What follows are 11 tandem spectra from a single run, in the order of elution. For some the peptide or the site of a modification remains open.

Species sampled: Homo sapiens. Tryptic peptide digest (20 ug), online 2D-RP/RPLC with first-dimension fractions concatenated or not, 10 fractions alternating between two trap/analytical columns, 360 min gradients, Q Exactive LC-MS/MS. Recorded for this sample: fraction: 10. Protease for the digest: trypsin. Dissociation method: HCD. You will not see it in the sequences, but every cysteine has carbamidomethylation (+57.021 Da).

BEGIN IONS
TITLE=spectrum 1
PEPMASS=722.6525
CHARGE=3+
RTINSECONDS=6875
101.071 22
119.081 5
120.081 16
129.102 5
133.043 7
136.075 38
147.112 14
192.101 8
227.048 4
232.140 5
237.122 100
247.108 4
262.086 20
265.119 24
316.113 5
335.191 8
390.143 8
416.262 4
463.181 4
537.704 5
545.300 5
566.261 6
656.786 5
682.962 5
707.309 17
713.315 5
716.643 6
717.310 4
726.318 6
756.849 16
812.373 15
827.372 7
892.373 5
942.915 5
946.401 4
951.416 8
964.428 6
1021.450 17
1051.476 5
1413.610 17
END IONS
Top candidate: TYTCQVTYQGHTFEDSTK
Reliability: 99%
Mods: only the fixed ones
Bonds covered: 10 of 17
Protein: Immunoglobulin heavy constant epsilon (IGHE, P01854)
Observed mass: 2164.936 Da
Fragment assignments:
101.071 → Imm-Q
120.081 → Imm-F
129.102 → y1-H2O
133.043 → Imm-C(cam)
136.075 → Imm-Y
147.112 → y1
237.122 → a2
247.108 → b2-H2O
262.086 → TC internal
265.119 → b2
335.191 → y3
390.143 → TCQ internal
566.261 → y10-H2O++
656.786 → y11++
707.309 → y12++
716.643 → parent-H2O+++
726.318 → y6
756.849 → y13++
812.373 → y14-NH3++
827.372 → y7
892.373 → y15-NH3++
942.915 → y16-NH3++
946.401 → y8-H2O
951.416 → y16++
964.428 → y8
1021.450 → y9
1413.610 → y12

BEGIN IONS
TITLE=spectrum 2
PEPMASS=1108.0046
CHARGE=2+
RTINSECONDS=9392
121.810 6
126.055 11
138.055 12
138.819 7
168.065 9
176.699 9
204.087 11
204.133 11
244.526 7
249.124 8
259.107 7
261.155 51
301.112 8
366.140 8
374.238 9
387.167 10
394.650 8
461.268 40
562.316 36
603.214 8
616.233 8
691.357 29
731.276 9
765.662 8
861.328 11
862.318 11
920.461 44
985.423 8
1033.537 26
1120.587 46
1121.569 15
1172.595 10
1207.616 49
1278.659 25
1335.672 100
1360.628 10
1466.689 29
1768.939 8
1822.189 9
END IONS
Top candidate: EFGANDNMGASSITQETSLGGK isolated at M+1
Reliability: 90%
Mods: none
Bonds covered: 13 of 21
Protein: Polymeric immunoglobulin receptor (PIGR, P01833)
Observed mass: 2213.995 Da (M+1 peak)
Fragment assignments:
204.133 → y2
249.124 → a2
259.107 → b2-H2O
261.155 → y3
301.112 → AND internal
374.238 → y4
387.167 → b4-H2O
461.268 → y5
562.316 → y6
616.233 → b6-H2O
691.357 → y7
861.328 → b8-H2O
920.461 → y9
1033.537 → y10
1120.587 → y11
1207.616 → y12
1278.659 → y13
1335.672 → y14
1466.689 → y15

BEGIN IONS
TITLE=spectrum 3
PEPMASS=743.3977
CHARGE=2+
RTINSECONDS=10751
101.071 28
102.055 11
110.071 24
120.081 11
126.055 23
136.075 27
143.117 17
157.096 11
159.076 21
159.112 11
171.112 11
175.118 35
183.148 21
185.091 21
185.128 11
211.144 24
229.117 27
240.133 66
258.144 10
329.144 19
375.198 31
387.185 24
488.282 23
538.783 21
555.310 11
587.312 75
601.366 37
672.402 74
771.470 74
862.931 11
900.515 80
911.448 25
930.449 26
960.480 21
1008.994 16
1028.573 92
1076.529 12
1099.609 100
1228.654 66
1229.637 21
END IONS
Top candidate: ASVEAQEVALLAER
Reliability: 99%
Mods: none
Bonds covered: 11 of 13
Protein: Coiled-coil domain-containing protein 88B (CCDC88B, A6NC98)
Observed mass: 1484.781 Da
Fragment assignments:
101.071 → Imm-Q
102.055 → Imm-E
143.117 → VA-CO internal
159.076 → b2
171.112 → VA internal
175.118 → y1
185.128 → AL internal
229.117 → VE internal
240.133 → b3-H2O
258.144 → b3
329.144 → EAQ internal
375.198 → y3
387.185 → b4
488.282 → y4
601.366 → y5
672.402 → y6
771.470 → y7
900.515 → y8
1028.573 → y9
1099.609 → y10
1228.654 → y11

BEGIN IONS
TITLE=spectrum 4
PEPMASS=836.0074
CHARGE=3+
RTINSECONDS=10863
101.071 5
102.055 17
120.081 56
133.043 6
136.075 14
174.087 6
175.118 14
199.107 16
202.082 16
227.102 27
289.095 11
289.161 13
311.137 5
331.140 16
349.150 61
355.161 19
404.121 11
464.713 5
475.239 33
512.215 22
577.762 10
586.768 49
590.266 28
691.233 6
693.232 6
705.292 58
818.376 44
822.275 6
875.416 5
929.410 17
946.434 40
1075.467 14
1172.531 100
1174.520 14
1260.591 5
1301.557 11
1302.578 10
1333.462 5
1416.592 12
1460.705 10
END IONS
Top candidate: NSFYMGTCQDEPEQLDDWNR isolated at M+1
Reliability: 90%
Mods: only the fixed ones
Bonds covered: 13 of 19
Protein: Nuclear mitotic apparatus protein 1 (NUMA1, Q14980)
Observed mass: 2505.000 Da (M+1 peak)
Fragment assignments:
101.071 → Imm-Q
102.055 → Imm-E
120.081 → Imm-F
133.043 → Imm-C(cam)
136.075 → Imm-Y
174.087 → a2
175.118 → y1
199.107 → EP-CO internal
202.082 → b2
227.102 → EP internal
289.095 → CQ internal
289.161 → y2
311.137 → FY internal
331.140 → b3-H2O
349.150 → b3
355.161 → PEQ internal
404.121 → CQD internal
464.713 → y7-H2O++
475.239 → y3
512.215 → b4
577.762 → y9-H2O++
586.768 → y9++
590.266 → y4
705.292 → y5
818.376 → y6
929.410 → y7-NH3
946.434 → y7
1075.467 → y8
1172.531 → y9
1416.592 → y11

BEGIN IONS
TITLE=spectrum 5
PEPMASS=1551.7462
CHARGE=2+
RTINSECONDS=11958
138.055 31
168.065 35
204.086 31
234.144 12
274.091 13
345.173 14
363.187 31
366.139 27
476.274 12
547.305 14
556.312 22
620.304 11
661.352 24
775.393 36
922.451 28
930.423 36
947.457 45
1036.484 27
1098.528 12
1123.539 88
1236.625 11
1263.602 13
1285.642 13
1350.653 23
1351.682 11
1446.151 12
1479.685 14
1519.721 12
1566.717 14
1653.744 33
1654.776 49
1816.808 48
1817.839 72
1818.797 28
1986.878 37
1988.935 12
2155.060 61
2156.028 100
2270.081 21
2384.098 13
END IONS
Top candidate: VITNQYNNPAGLYSSENISNFNNALESK isolated at M+1
Reliability: 90%
Mods: none
Bonds covered: 16 of 27
Protein: PDZ and LIM domain protein 1 (PDLIM1, O00151)
Observed mass: 3101.478 Da (M+1 peak)
Fragment assignments:
234.144 → y2
345.173 → y3-H2O
363.187 → y3
476.274 → y4
547.305 → y5
556.312 → b5
661.352 → y6
775.393 → y7
922.451 → y8
930.423 → b8-NH3
947.457 → b8
1098.528 → b10-NH3
1123.539 → y10
1236.625 → y11
1285.642 → b12
1350.653 → y12
1479.685 → y13
1566.717 → y14
1653.744 → y15
1816.808 → y16
2155.060 → y20

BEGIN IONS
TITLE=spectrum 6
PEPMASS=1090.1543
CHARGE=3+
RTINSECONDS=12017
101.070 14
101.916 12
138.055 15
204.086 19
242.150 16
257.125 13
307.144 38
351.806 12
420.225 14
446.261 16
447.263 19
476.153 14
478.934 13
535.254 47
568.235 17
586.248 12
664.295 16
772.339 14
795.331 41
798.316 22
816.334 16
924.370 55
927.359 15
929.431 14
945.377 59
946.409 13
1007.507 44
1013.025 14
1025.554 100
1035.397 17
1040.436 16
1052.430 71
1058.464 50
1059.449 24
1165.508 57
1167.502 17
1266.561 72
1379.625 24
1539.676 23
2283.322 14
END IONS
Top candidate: EPSSGQETEIQQVNSNCLTLQEMEDLCK isolated at M+1
Reliability: 90%
Mods: only the fixed ones
Bonds covered: 14 of 27
Protein: Probable ATP-dependent RNA helicase DDX60 (DDX60, Q8IY21)
Observed mass: 3267.441 Da (M+1 peak)
Fragment assignments:
101.070 → Imm-Q
242.150 → IQ internal
257.125 → QQ internal
307.144 → y2
420.225 → y3
476.153 → NSNC internal
535.254 → y4
568.235 → b6-H2O
586.248 → b6
664.295 → y5
795.331 → y6
798.316 → b8-H2O
816.334 → b8
924.370 → y7
927.359 → b9-H2O
945.377 → b9
1035.397 → y8-NH3
1040.436 → b10-H2O
1052.430 → y8
1058.464 → b10
1165.508 → y9
1266.561 → y10
1539.676 → y12

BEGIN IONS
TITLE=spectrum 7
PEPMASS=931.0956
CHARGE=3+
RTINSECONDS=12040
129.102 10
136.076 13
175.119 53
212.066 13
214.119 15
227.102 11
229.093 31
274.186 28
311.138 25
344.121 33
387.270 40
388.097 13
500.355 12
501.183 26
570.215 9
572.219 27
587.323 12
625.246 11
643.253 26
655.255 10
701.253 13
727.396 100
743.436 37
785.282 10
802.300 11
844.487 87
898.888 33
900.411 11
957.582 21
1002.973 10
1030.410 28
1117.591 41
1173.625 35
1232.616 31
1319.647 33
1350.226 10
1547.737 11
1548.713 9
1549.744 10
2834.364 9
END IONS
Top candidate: NNDPEMTEVNVNNSDCITNEILVR isolated at M+1
Reliability: 90%
Mods: only the fixed ones
Bonds covered: 17 of 23
Protein: Leiomodin-1 (LMOD1, P29536)
Observed mass: 2790.265 Da (M+1 peak)
Fragment assignments:
175.119 → y1
212.066 → b2-NH3
214.119 → VN internal
227.102 → PE internal
229.093 → b2
274.186 → y2
344.121 → b3
387.270 → y3
500.355 → y4
570.215 → b5
701.253 → b6
743.436 → y6
785.282 → b7-NH3
802.300 → b7
844.487 → y7
957.582 → y8
1030.410 → b9
1117.591 → y9
1232.616 → y10
1319.647 → y11
1547.737 → y13

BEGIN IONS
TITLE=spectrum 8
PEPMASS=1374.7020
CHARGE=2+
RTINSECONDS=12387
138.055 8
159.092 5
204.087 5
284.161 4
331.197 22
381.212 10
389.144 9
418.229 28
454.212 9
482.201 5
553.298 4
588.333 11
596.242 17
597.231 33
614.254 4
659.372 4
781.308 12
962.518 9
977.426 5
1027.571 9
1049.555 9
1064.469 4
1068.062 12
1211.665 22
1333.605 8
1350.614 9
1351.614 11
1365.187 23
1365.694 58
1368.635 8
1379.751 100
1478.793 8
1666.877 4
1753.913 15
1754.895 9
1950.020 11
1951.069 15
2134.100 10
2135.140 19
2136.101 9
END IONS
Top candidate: QPSWDPSPVSSTVPAPSPLSAAAVSPSK isolated at M+1
Reliability: 90%
Mods: none
Bonds covered: 12 of 27
Protein: Reticulon-4 (RTN4, Q9NQC3)
Observed mass: 2747.389 Da (M+1 peak)
Fragment assignments:
159.092 → Imm-W
284.161 → SPV internal
331.197 → y3
381.212 → PSPV internal
389.144 → SWD internal
418.229 → y4
482.201 → b4-NH3
553.298 → PSPLSA internal
588.333 → y6
596.242 → b5-H2O
597.231 → b5-NH3
614.254 → b5
659.372 → y7
781.308 → b7-NH3
977.426 → b9-NH3
1027.571 → y11
1064.469 → b10-NH3
1211.665 → y13
1350.614 → b13-H2O
1351.614 → b13-NH3
1365.187 → parent-H2O++
1365.694 → parent-NH3++
1368.635 → b13
1379.751 → y15
1478.793 → y16
1666.877 → y18
1753.913 → y19
1950.020 → y21
2134.100 → y23

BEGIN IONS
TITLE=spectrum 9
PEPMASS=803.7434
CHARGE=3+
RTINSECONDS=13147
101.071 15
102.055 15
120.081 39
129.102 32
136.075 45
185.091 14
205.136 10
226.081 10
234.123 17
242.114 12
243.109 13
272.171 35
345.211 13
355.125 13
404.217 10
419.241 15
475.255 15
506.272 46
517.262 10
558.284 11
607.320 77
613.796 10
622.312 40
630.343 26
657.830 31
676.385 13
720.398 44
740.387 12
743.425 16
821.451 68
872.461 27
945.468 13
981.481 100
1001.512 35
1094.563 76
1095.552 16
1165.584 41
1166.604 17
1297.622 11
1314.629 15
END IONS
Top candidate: KEATSILEENQALCTITSFPR isolated at M+1
Reliability: 90%
Mods: only the fixed ones
Bonds covered: 14 of 20
Protein: Glutamate--cysteine ligase catalytic subunit (GCLC, P48506)
Observed mass: 2408.208 Da (M+1 peak)
Fragment assignments:
101.071 → Imm-Q
102.055 → Imm-E
120.081 → Imm-F
243.109 → NQ internal
272.171 → y2
419.241 → y3
506.272 → y4
517.262 → b5
558.284 → b10++
607.320 → y5
613.796 → b11-NH3++
622.312 → b11++
630.343 → b6
657.830 → b12++
720.398 → y6
743.425 → b7
821.451 → y7
981.481 → y8
1001.512 → b9
1094.563 → y9
1297.622 → b12-NH3

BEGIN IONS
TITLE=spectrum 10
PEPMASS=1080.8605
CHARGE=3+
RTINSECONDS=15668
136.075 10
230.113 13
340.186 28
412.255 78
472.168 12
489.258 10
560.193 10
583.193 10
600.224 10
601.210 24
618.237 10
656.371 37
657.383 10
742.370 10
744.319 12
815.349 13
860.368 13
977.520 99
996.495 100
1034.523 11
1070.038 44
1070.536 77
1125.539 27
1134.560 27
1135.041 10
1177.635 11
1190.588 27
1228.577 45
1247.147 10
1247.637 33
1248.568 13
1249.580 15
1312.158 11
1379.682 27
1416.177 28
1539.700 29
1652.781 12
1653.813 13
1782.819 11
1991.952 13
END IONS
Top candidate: ASTDNEELLQFPLELCSDSLPSHPFPPAK isolated at M+1
Reliability: 90%
Mods: only the fixed ones
Bonds covered: 12 of 28
Protein: C2 domain-containing protein 5 (C2CD5, Q86YS7)
Observed mass: 3239.560 Da (M+1 peak)
Fragment assignments:
340.186 → PLE internal
412.255 → y4
472.168 → b5-NH3
489.258 → y9++
600.224 → b6-H2O
601.210 → b6-NH3
618.237 → b6
656.371 → y6
860.368 → b8
977.520 → y9
996.495 → y18++
1070.038 → y19++
1070.536 → y19++ isotope
1125.539 → y20-NH3++
1177.635 → y11
1190.588 → y21++
1247.147 → y22++
1248.568 → b11
1249.580 → b11 isotope
1379.682 → y13
1539.700 → y14
1652.781 → y15
1991.952 → y18

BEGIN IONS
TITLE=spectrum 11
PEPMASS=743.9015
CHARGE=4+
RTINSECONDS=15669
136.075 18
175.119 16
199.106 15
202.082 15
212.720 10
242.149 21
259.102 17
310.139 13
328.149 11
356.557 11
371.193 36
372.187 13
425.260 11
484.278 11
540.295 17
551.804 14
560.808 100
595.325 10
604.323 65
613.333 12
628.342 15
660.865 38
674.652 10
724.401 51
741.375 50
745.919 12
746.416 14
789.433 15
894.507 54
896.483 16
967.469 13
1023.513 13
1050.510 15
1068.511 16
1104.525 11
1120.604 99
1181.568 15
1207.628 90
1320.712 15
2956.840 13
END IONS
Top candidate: AGLELGAEPETIVNSGLISPEGLAIDHIR isolated at M+1
Reliability: 80%
Close rivals: AGLELGAEPETIVN[Deamidated]SGLISPEGLAIDHIR 5%
Deamidation and a 13C precursor both add about 1 Da.
Protein: Nidogen-2 (NID2, Q14112)
Observed mass: 2971.577 Da (M+1 peak)
Fragment assignments, assuming the first:
175.119 → y1
202.082 → NS internal
242.149 → b3
259.102 → NSG internal
310.139 → PET-H2O internal
328.149 → PET internal
371.193 → b4
372.187 → NSGL internal
425.260 → y3
484.278 → b5
540.295 → y4
551.804 → y10-H2O++
560.808 → y10++
595.325 → y11-H2O++
604.323 → y11++
660.865 → y12++
724.401 → y6
741.375 → b8
745.919 → y14++
746.416 → y14++ isotope
789.433 → y15++
894.507 → y8
967.469 → b10
1050.510 → b11-H2O
1068.511 → b11
1120.604 → y10
1207.628 → y11
1320.712 → y12